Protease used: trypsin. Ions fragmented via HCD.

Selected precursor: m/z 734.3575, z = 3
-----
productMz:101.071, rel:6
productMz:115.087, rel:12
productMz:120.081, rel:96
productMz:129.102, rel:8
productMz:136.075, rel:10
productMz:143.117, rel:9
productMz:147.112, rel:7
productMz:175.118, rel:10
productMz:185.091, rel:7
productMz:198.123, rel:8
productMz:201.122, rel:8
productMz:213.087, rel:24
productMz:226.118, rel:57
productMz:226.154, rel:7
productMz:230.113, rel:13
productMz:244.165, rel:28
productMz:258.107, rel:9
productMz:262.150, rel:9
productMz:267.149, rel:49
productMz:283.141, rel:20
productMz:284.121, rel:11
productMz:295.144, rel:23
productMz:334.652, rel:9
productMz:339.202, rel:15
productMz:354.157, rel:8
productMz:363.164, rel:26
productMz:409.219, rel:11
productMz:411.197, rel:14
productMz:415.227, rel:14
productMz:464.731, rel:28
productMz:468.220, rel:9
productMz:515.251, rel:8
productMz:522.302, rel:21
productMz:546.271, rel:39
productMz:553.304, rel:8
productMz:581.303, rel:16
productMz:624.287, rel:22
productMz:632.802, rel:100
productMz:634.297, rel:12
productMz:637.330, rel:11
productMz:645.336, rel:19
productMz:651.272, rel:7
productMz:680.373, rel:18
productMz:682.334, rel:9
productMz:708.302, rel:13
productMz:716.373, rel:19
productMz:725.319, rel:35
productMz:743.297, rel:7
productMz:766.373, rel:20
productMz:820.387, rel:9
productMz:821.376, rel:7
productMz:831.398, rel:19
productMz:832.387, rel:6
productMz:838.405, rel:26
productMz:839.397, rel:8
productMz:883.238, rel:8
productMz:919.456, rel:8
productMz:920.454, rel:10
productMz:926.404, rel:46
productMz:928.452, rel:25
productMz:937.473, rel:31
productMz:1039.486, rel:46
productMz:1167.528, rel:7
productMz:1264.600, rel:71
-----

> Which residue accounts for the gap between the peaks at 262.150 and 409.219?
A residue mass of 147.068, that of phenylalanine (F), matches the observed gap of 147.069.

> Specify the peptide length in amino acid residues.
Peptide length = 19 residues.

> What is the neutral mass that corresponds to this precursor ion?
Using (m/z − 1.00728) × 3, the mass is 2200.051 Da.

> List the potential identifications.
QEPGQQGIVPQLC(cam)EDLFSR
Estimated confidence: high

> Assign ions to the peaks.
175.12: y1
262.15: y2
409.22: y3
522.30: y4
637.33: y5
766.37: y6
926.40: y7
1039.49: y8
1264.60: y10
632.80: y10²⁺
682.33: y11²⁺
258.11: b2
725.32: b7
838.41: b8
937.47: b9
624.29: y10-NH3²⁺
651.27: b6-NH3
708.30: b7-NH3
820.39: b8-H2O
821.38: b8-NH3
919.46: b9-H2O
920.45: b9-NH3
101.07: a1
230.11: a2
198.12: internal PQ-CO
226.12: internal PQ
283.14: internal PGQ
284.12: internal EPG
339.20: internal PQL
411.20: internal PGQQ
468.22: internal PGQQG
581.30: internal PGQQGI
743.30: internal PQLC(cam)ED
120.08: immonium F

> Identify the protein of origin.
Kinesin-like protein KIF1C (KIF1C, O43896), residues 111 to 129.